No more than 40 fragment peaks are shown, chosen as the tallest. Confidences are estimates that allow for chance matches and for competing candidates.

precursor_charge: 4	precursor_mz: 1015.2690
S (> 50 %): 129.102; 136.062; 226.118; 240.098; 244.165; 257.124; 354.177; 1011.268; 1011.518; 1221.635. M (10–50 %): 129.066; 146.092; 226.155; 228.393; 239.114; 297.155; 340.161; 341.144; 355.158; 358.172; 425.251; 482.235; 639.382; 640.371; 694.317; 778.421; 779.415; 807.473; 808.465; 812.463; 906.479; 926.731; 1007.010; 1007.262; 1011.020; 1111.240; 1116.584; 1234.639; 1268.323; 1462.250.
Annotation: no assignments
What it could be: unassigned
Precursor neutral mass: 4057.047 Da

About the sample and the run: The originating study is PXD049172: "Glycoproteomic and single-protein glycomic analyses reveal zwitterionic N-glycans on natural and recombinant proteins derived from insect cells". The study's record names Spodoptera frugiperda and Trichoplusia ni. Sample details: strain: Sf9; material: whole cell lysate; medium: IPL-41 medium without additives; time: 4 days; extract: tryptic glycopeptides, IP-HILIC enriched; fraction: IP-HILIC fraction 35. Peptides were generated by digestion with trypsin. Spectra from Orbitrap Exploris 480.